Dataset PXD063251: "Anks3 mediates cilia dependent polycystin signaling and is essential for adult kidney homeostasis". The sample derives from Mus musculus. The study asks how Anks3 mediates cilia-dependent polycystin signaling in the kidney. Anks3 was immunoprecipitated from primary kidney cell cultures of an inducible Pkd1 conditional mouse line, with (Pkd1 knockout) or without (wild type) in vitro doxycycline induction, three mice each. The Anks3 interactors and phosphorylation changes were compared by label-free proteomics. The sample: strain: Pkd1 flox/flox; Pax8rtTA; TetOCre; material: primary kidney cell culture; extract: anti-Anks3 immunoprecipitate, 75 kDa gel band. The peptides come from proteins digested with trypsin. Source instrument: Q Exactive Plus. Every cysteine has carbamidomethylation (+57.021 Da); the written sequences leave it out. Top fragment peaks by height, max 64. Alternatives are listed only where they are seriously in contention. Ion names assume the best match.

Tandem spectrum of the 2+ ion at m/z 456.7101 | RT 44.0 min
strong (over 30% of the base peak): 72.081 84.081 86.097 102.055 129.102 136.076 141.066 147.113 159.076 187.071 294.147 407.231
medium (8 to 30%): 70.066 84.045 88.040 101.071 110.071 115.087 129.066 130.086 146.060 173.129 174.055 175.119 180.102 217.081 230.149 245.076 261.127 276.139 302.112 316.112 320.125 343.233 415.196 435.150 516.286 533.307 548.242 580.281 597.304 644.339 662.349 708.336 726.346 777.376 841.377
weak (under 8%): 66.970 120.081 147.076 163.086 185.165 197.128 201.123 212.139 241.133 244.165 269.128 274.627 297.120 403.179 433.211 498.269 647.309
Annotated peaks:
* 147.113 = y1
* 294.147 = y2
* 407.231 = y3
* 597.304 = y4
* 726.346 = y5
* 841.377 = y6
* 187.071 = b2
* 316.112 = b3
* 129.102 = y1-H2O
* 130.086 = y1-NH3
* 230.149 = y2-CH4SO
* 276.139 = y2-H2O
* 343.233 = y3-CH4SO
* 533.307 = y4-CH4SO
* 580.281 = y4-NH3
* 662.349 = y5-CH4SO
* 708.336 = y5-H2O
* 777.376 = y6-CH4SO
* 159.076 = a2
* 435.150 = internal DEW[+3.9949]
* 84.045 = immonium E-H2O
* 84.081 = immonium K-NH3
* 86.097 = immonium L/I
* 88.040 = immonium D
* 102.055 = immonium E
Best candidate: ADEW[+3.9949]LM[+15.9949]K [good]
Modified residues: oxidation to kynurenine on W4 and oxidation on M6
Molecular formula: C39H61N9O14S
Explained intensity: 58%
Bonds covered: 6 of 6
Measured neutral mass: 911.406 Da